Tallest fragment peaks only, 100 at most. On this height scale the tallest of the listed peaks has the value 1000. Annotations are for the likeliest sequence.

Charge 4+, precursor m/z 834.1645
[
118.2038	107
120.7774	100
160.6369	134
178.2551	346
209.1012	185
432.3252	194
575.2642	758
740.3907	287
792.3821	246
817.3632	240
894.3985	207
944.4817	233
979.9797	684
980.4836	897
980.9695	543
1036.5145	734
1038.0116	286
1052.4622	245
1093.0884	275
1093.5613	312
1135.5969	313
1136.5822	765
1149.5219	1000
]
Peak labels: y8 (894.3985) | y10 (1052.4622) | y11 (1149.5219) | y11 2+ (575.2642) | b8 (740.3907) | b19 2+ (944.4817) | b20 2+ (979.9797) | b21 2+ (1036.5145) | b20 2+ isotope (980.4836)
Candidate peptides:
  KASAPGEVPQIAVSNHGDEAIIPASAYSDSSHK - 60%
  something unlisted - 40%
Observed mass: 3332.629 Da

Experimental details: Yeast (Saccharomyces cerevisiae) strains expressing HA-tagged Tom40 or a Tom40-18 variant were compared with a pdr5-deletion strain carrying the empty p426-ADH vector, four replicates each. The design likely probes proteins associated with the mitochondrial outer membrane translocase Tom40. Protease: trypsin. Tandem mass spectra were obtained by HCD.